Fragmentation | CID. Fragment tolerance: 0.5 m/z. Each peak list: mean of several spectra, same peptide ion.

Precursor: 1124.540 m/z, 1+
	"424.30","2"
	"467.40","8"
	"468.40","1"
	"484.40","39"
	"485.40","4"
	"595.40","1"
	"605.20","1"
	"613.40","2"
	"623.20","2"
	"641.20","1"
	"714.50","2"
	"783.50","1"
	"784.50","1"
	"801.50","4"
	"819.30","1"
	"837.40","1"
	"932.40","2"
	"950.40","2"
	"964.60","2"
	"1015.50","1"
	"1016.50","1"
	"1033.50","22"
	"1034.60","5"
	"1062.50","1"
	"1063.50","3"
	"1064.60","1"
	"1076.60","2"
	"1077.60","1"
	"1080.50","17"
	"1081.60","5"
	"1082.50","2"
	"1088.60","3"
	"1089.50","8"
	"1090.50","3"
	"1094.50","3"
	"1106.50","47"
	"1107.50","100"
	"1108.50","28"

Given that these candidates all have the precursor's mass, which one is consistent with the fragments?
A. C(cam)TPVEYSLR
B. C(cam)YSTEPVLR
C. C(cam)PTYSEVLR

Option B: C(cam)YSTEPVLR. b and y ion matches: 3 for A, 8 for B and 3 for C.

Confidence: almost certain
Assigned peaks:
484.40: y4
485.40: y4+i
613.40: y5
714.50: y6
801.50: y7
964.60: y8
1106.50: precursor-18
1107.50: precursor-17